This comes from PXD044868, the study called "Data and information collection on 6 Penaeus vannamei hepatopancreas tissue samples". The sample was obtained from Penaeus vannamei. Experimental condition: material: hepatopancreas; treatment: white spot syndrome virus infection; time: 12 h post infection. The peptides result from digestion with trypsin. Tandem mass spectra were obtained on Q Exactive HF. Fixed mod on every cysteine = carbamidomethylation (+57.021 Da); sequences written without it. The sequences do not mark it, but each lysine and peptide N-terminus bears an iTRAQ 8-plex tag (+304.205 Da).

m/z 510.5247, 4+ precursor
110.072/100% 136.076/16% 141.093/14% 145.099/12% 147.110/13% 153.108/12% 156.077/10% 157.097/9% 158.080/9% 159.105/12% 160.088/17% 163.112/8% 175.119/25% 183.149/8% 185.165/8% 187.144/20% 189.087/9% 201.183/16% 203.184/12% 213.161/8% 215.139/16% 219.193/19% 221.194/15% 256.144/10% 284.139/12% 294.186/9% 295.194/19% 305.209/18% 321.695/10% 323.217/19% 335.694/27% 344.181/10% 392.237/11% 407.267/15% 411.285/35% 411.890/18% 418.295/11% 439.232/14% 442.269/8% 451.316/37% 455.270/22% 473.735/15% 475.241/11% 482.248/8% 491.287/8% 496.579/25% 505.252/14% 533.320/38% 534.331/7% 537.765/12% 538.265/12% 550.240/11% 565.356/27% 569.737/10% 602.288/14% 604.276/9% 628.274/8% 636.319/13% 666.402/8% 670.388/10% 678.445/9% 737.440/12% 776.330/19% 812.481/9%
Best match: HQNFDQELSANK, 0.99
Modified residues: only the fixed ones
Molecular formula: C74[13C]14H139N25[15N]2O28
Precursor error: +0.2 ppm
Bond coverage: 6 of 11
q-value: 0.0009
Source protein: Spectrin alpha chain (C7M84_018870, A0A3R7LUE4)
Protein positions: 618-629
Protein's organism: Penaeus vannamei
Measured neutral mass: 2038.070 Da
Order not shown by the fragments: Q2-D5, L8-A10
Peak annotations: immonium H at 110.072 | y1 at 451.316 | y2 at 565.356 | intact tag at 305.209 | b5^2 at 473.735 | b7^2 at 602.288 | b6^2 iso1 at 538.265 | b6^2 at 537.765 | b1 at 442.269